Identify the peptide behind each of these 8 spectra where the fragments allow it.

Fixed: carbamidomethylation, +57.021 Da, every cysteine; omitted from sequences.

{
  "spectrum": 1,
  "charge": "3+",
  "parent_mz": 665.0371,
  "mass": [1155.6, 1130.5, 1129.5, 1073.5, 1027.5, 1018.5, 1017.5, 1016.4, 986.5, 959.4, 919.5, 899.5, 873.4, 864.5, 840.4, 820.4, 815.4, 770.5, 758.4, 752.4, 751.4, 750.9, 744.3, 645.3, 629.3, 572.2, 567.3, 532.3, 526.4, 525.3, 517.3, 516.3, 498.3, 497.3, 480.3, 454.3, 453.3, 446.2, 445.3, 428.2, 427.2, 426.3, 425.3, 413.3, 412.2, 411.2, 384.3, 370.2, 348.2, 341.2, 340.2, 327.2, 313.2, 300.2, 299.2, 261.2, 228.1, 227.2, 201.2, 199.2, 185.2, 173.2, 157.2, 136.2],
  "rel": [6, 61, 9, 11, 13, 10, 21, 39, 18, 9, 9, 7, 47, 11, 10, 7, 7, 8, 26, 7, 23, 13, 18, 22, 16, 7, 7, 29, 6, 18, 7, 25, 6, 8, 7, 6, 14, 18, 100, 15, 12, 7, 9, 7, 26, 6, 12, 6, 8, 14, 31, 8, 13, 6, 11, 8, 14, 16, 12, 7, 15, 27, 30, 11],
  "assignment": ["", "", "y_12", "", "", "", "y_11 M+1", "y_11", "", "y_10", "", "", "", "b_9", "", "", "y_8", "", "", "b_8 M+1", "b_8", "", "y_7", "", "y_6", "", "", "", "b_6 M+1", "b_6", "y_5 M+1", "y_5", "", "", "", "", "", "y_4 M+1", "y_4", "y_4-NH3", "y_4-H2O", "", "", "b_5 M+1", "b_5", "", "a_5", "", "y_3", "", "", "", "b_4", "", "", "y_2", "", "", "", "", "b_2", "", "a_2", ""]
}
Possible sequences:
1. AIAGVLPELIGGSADLAPSNK | very strong, 99%
Calculated mass: 1992.0892 Da; Cleavages seen: 15 of 20; Measured neutral mass: 1992.089 Da

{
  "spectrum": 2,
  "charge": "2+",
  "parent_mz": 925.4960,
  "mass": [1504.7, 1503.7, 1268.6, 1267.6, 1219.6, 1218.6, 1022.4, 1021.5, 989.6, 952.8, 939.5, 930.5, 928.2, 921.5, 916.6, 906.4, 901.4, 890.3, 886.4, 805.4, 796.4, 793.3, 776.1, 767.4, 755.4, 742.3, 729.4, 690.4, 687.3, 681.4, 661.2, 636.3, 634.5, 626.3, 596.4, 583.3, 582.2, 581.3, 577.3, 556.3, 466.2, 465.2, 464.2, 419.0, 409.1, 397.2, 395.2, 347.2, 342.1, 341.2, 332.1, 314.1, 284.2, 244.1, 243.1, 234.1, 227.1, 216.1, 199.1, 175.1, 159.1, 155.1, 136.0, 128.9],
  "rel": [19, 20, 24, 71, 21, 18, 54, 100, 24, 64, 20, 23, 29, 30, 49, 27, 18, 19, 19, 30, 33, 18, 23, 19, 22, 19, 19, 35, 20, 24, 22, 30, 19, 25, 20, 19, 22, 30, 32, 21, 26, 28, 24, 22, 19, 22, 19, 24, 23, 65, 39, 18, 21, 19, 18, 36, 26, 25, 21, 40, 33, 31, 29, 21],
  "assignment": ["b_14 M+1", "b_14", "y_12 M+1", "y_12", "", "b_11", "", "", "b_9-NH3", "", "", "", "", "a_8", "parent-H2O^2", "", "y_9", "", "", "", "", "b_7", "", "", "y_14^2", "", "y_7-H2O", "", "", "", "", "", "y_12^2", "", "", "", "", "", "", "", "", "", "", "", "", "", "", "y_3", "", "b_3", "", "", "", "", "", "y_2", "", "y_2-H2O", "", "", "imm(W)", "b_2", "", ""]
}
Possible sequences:
1. GPWLEPLRGPN(deam)GLDLSK | weak, 40%
Measured neutral mass: 1848.977 Da

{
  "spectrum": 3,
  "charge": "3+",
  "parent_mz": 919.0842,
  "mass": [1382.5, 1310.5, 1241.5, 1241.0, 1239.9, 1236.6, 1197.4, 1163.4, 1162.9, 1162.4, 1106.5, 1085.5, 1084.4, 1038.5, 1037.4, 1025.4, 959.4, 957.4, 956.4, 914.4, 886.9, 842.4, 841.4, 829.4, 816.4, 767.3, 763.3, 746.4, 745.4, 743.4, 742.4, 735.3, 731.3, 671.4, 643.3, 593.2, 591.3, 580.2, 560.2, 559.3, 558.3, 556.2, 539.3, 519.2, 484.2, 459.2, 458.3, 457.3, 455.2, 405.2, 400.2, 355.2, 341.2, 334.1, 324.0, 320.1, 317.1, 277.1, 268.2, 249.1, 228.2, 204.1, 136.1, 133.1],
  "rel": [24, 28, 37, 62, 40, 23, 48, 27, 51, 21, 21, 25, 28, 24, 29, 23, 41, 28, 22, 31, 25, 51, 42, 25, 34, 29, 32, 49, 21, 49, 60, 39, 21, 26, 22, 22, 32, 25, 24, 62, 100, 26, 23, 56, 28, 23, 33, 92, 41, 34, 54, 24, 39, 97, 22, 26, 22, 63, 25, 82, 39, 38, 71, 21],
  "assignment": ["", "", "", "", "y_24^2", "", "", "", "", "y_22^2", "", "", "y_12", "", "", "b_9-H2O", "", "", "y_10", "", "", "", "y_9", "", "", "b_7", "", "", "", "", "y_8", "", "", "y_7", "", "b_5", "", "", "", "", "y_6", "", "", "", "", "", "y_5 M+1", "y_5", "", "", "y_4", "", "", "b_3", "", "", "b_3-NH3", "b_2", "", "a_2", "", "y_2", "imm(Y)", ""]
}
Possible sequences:
1. IYGVCSSYLCGMEEGADVAITGPVGK and a sodium ion in place of a proton (+21.982 Da), position not fixed by the fragments | strong, 90%
Measured neutral mass: 2754.231 Da

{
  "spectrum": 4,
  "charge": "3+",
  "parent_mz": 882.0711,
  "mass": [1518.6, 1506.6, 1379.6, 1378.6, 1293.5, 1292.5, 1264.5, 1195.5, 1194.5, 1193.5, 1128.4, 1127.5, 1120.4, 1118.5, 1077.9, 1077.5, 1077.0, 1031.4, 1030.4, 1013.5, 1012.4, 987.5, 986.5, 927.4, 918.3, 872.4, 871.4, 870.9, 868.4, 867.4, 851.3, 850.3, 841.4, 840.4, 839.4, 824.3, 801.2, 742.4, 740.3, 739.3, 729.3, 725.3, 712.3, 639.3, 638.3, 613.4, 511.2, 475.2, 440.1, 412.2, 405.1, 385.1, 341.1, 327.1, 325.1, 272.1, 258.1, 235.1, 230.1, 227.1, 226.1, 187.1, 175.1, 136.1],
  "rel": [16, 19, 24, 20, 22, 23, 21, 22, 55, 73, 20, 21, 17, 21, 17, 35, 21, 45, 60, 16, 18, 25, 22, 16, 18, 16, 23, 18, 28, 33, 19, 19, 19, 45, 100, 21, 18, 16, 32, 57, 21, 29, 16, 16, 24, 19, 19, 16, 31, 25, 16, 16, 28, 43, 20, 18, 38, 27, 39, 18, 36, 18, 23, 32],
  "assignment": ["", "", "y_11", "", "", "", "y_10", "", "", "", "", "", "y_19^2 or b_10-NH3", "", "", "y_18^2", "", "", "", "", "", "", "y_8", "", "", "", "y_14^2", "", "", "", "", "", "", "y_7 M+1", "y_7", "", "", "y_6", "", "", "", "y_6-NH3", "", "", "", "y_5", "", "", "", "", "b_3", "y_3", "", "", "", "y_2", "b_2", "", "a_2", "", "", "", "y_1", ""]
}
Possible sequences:
1. AWM(ox)SPADQPHQN(deam)FMFPEEVLPR | weak, 55%
2. AWM(ox)SPADQ(deam)PHQNFMFPEEVLPR | very weak, 20%
3. AWM(ox)SPADQPHQ(deam)NFMFPEEVLPR | very weak, 5%
The doubt is over which residue is modified.
Measured neutral mass: 2643.191 Da

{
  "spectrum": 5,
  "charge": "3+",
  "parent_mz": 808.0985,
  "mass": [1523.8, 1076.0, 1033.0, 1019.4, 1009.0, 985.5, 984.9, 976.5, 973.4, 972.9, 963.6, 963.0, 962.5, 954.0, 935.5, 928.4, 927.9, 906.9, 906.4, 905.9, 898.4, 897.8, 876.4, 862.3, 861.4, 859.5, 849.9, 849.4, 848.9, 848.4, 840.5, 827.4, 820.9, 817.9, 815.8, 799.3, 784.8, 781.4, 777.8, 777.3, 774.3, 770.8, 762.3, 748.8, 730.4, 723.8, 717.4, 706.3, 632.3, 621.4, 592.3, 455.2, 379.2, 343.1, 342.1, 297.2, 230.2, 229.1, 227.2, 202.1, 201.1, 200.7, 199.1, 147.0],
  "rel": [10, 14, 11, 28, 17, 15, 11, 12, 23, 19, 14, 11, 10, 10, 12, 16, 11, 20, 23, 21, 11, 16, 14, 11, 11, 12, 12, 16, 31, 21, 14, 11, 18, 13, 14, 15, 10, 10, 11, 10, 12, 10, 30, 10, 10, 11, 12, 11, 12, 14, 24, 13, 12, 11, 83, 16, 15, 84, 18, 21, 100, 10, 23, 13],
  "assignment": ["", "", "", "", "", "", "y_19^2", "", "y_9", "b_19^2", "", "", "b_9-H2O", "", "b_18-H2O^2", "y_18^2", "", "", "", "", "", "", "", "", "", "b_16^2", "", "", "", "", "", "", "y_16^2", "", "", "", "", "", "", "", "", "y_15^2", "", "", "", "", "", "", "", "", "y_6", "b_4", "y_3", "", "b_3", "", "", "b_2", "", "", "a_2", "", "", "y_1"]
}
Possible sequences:
1. DILLLDVTPLSLGVETLGGVMTK, carrying a calcium ion in place of two protons (+37.947 Da) at an undetermined site | strong, 90%
Measured neutral mass: 2421.274 Da

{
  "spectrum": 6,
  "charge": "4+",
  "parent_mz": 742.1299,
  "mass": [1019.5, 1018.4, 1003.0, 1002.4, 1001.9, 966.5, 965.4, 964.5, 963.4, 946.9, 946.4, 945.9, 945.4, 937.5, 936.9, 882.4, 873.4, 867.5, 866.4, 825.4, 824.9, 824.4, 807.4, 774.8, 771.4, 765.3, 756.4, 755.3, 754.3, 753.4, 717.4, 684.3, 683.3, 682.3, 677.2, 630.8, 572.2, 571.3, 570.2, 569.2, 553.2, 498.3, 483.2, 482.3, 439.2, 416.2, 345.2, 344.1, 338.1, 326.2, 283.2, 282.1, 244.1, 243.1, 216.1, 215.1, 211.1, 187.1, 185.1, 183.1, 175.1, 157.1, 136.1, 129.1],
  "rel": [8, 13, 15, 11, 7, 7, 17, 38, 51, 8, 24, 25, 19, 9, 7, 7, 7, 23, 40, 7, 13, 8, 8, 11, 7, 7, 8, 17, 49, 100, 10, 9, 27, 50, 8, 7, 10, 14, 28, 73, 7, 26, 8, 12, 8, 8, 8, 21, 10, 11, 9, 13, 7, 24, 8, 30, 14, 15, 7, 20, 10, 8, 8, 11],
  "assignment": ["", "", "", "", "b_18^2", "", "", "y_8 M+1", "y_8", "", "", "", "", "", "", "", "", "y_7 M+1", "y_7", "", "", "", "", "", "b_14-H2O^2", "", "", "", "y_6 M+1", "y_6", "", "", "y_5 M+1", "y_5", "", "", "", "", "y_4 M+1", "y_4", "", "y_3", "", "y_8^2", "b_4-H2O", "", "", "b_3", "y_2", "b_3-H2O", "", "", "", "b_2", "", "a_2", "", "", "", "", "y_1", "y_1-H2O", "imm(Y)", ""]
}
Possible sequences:
1. LETLDN(deam)GKPFKDSLNTDLPLAIACYR | moderate, 65%
2. LETLDNGKPFKDSLN(deam)TDLPLAIACYR | very weak, 20%
The doubt is over which residue is modified.
Measured neutral mass: 2964.490 Da

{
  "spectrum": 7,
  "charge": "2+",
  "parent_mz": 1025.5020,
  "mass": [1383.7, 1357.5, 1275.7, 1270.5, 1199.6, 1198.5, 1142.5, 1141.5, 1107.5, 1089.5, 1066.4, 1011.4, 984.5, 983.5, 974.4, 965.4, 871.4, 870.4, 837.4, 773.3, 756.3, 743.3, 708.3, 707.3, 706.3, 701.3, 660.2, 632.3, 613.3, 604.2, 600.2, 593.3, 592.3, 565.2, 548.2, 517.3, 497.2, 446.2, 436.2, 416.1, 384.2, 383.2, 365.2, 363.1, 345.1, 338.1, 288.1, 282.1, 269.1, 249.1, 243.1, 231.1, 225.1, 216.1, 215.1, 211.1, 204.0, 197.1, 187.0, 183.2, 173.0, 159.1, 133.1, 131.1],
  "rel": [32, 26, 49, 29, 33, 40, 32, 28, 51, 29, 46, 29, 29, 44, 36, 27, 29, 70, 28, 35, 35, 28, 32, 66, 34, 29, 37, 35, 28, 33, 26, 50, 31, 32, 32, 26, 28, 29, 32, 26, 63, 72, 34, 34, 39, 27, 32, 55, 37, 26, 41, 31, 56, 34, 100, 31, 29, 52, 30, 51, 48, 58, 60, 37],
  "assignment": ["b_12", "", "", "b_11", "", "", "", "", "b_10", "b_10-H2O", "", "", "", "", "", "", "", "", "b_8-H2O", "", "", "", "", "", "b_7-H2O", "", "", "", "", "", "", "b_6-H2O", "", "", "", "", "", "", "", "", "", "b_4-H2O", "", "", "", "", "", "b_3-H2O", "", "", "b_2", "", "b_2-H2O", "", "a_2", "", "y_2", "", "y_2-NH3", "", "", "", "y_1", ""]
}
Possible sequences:
1. EIGTPIIMHDYLTGGFTAN | strong, 90%
Calculated mass: 2048.9877 Da; Cleavages seen: 6 of 18; Measured neutral mass: 2048.989 Da

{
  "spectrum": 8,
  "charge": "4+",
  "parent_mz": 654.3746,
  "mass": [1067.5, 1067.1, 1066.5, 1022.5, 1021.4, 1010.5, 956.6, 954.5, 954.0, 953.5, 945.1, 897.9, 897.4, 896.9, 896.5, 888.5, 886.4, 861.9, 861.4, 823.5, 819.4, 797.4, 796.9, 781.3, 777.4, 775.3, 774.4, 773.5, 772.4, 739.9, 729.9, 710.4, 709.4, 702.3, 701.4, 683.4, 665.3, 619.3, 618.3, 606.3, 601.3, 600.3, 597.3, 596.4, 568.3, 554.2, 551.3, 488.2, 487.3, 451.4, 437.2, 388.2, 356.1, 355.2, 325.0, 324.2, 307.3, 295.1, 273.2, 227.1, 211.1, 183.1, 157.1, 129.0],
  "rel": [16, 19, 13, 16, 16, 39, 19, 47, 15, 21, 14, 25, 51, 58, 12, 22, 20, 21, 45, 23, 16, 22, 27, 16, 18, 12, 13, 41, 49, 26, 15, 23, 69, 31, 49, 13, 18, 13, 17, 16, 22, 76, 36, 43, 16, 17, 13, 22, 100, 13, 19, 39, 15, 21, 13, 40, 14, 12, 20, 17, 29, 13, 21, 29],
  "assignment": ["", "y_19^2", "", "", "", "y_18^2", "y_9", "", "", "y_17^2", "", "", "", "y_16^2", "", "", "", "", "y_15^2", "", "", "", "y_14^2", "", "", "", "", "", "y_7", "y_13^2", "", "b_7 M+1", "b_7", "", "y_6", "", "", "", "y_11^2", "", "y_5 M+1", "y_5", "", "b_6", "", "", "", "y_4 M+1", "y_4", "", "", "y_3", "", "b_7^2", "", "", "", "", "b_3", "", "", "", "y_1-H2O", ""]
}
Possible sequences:
1. SGKPLLILAEDIEKEALATLVVNR and a sodium ion in place of a proton (+21.982 Da), position not fixed by the fragments | strong, 90%
Measured neutral mass: 2613.469 Da

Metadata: The origin of the sample is Trichodesmium erythraeum IMS101. Conditions of this sample: strain: IMS101. Proteins were subjected to digestion with trypsin. MS instrument: Orbitrap Fusion. MS2 resolution: low (0.5 m/z tolerance).